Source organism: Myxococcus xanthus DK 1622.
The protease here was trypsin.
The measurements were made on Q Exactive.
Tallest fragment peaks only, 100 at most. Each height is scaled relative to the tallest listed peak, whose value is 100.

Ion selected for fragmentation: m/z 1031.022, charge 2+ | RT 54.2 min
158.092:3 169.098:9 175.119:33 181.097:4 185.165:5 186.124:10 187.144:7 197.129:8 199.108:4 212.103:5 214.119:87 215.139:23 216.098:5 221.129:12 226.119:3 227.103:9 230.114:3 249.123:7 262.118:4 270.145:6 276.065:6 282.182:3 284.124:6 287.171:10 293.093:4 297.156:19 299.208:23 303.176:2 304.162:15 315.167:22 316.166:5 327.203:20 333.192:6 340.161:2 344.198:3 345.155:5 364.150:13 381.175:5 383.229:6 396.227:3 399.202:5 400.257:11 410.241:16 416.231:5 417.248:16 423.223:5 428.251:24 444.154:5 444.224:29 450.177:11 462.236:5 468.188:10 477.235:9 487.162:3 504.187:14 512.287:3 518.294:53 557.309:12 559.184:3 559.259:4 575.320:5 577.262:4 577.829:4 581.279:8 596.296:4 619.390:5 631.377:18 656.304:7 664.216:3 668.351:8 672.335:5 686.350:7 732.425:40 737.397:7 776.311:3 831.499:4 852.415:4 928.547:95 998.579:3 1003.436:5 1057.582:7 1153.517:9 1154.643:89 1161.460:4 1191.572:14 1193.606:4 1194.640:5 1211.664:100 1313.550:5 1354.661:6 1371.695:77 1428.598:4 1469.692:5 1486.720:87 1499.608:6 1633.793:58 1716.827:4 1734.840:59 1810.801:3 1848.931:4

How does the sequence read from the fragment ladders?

Precursor: m/z 1031.022; charge: 2+; neutral mass: 2060.029 Da.

Starting from water plus a proton (19.018), the y series reads from the C-terminus:
y1 175.119: +156.101 = R
y2 304.162: +129.043 = E
y3 417.248: +113.086 = L/I
y4 518.294: +101.046 = T
y5 631.377: +113.083 = L/I
y6 732.425: +101.048 = T
y7 831.499: +99.074 = V
y8 928.547: +97.048 = P
y9 1057.582: +129.035 = E
y10 1154.643: +97.061 = P
y11 1211.664: +57.021 = G
y12 1371.695: +160.031 = C(+57.02)
y13 1486.720: +115.025 = D
y14 1633.793: +147.073 = F
y15 1734.840: +101.047 = T
MH+ exceeds the last y ion by 326.20, corresponding to a stretch of undetermined residues

Reading the b ions from the N-terminus, with a proton (1.007) as the start:
b? 214.119: +213.112 = tentatively G + R, or N + V, order unknown
b? 327.203: +113.084 = L/I
b? 428.251: +101.048 = T
b? 575.320: +147.069 = F

Together the steps give {213.112}LTFDC(+57.02)GPEPVTLTLER, with each open stretch written as its mass. L stands for leucine or isoleucine, which have the same mass.

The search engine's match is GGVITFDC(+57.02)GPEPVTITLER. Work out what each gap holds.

Gap 213.112 -> GGV (213.111)
The peptide's calculated mass is 2060.025 Da.

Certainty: 99%
Fragment matches: 1211.664: y11+ | 928.547: y8+ | 1154.643: y10+ | 214.119: b3+ | 1486.720: y13+ | 1371.695: y12+ | 1734.840: y15+ | 1633.793: y14+ | 518.294: y4+ | 732.425: y6+ | 175.119: y1+ | 428.251: b5+ | 299.208: a4+ | 215.139: internal IT | 327.203: b4+ | 631.377: y5+ | 410.241: b5-H2O+ | 417.248: y3+ | 304.162: y2+ | 364.150: internal TFD | 557.309: b6-H2O+ | 221.129: internal TF-CO | 400.257: a5+ | 186.124: a3+ | 477.235: internal ITFD | 227.103: internal PE | 197.129: internal PV | 187.144: internal IT-CO | 1057.582: y9+ | 249.123: internal TF | 686.350: y12++ | 276.065: internal DC(+57.02) | 1354.661: y12-NH3+ | 284.124: internal GPE | 575.320: b6+ | 1469.692: y13-NH3+ | 444.154: internal C(+57.02)GPE | 381.175: internal GPEP | 1194.640: y11-NH3+ | 423.223: internal PEPV | 672.335: b7-H2O+ | 1716.827: y15-H2O+ | 199.108: internal PE-CO | 831.499: y7+ | 577.829: y10++ | 158.092: y1-NH3+